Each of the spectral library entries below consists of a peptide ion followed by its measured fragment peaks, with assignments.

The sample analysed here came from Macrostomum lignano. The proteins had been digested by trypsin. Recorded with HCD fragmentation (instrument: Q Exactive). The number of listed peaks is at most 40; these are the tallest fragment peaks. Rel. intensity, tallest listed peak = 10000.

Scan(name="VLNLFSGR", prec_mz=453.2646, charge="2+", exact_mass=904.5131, peaks=[(110.072,837),(112.087,458,"R-NH3 immonium"),(115.087,463),(116.071,387),(120.081,4907,"F immonium"),(129.102,1338),(136.076,2172),(158.093,1233,"y1-NH3"),(175.119,2158,"y1"),(179.049,379),(183.113,956),(183.149,438),(185.165,10000,"a2"),(200.140,2959,"internal LN-CO"),(211.108,560),(211.313,1157),(211.328,1310),(211.336,605),(211.345,387),(212.103,408),(213.160,2769,"b2"),(215.114,589,"y2-NH3"),(228.135,2445,"internal LN"),(232.141,737,"y2"),(233.165,451),(249.160,907),(302.146,1080,"y3-NH3"),(319.172,2089,"y3"),(327.203,1166,"b3"),(341.218,431,"internal LNL"),(375.202,512,"internal NLF"),(382.245,453),(410.755,478),(424.754,797),(449.213,815,"y4-NH3"),(466.241,3809,"y4"),(579.326,2360,"y5"),(676.341,998,"y6-NH3"),(693.369,5859,"y6"),(806.452,830,"y7")])
Match probability: 99%

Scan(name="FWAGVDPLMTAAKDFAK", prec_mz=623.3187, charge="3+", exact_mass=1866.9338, peaks=[(120.081,8271,"F immonium"),(129.102,2646,"y1-H2O"),(130.065,1395),(130.086,859,"y1-NH3"),(132.081,1720),(147.092,1351),(147.113,1128,"y1"),(157.097,525,"internal GV"),(159.092,3318,"W immonium"),(170.060,382),(175.087,10000),(183.149,2378,"internal PL-CO"),(185.092,447,"internal DP-CO"),(187.087,1840),(200.139,588,"y2-H2O"),(211.145,1722,"internal PL"),(213.087,399,"internal DP"),(215.103,484,"internal VD"),(217.097,507),(218.150,621,"y2"),(228.134,610,"internal AGV"),(261.138,439),(272.124,848,"internal GVD"),(288.134,397),(289.133,430),(304.264,524),(306.160,4753,"a2"),(326.172,734,"internal DPL"),(334.155,2352,"b2"),(342.184,366,"internal PLM"),(343.162,990,"internal AGVD"),(365.218,834,"y3"),(480.246,709,"y4"),(596.824,1621,"y11++"),(608.340,665,"y5"),(679.376,686,"y6"),(750.411,583,"y7"),(851.464,1412,"y8"),(982.502,1246,"y9"),(1192.632,603,"y11")])
Match probability: 99%

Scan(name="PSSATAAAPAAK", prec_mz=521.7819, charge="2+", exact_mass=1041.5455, peaks=[(102.056,1113),(110.072,4446),(115.087,983),(122.081,2152),(129.102,10000,"y1-H2O"),(130.086,1649,"y1-NH3"),(131.082,1803),(143.118,1494),(147.113,1982,"y1"),(155.082,998),(157.097,4348,"a2"),(159.076,3247),(167.082,1423,"b2-H2O"),(169.097,1378),(175.119,2325),(185.092,3750,"b2"),(209.888,3621),(218.150,1636,"y2"),(230.114,3430),(240.134,1941,"internal AAP"),(244.166,1213),(246.156,1545),(253.006,1281),(254.114,2168,"b3-H2O"),(259.023,1937),(271.016,1305),(272.124,1198,"b3"),(292.998,988),(355.952,1693),(372.224,3337),(383.000,1257),(386.240,7974,"y4"),(457.278,1881,"y5"),(481.794,911),(528.314,1780,"y6"),(599.352,1660,"y7"),(700.398,1725,"y8"),(715.374,2795),(858.470,1322,"y10"),(945.500,2151,"y11")])
Match probability: 99%